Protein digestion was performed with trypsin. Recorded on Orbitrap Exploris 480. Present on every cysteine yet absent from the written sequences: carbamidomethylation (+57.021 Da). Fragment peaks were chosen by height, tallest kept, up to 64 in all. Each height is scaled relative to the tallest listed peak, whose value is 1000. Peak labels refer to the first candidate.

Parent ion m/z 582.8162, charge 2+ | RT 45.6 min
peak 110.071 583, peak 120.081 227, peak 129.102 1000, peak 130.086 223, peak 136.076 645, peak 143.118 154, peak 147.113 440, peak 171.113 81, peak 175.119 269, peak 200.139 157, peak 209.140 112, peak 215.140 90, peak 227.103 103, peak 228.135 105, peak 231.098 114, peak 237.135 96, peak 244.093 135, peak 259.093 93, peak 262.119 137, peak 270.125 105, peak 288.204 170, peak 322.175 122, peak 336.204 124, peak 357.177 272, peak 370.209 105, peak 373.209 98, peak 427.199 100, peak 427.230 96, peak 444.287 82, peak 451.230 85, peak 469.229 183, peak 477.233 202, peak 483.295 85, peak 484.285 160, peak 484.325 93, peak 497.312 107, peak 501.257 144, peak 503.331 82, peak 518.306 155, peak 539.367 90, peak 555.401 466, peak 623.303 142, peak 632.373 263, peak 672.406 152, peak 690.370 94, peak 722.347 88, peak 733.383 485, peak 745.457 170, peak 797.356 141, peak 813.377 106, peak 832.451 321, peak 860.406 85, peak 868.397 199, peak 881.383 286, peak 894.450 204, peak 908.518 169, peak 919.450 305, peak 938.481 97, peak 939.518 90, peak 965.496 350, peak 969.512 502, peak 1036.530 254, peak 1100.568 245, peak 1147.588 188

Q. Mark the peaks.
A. 120.08 immonium F, 129.10 y1-H2O, 130.09 y1-NH3, 147.11 y1, 200.14 b2, 690.37 y6, 894.45 y8, 919.45 b9, 965.50 y9, 1036.53 y10

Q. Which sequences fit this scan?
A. {"KAAGFSVEEVK": "99%"}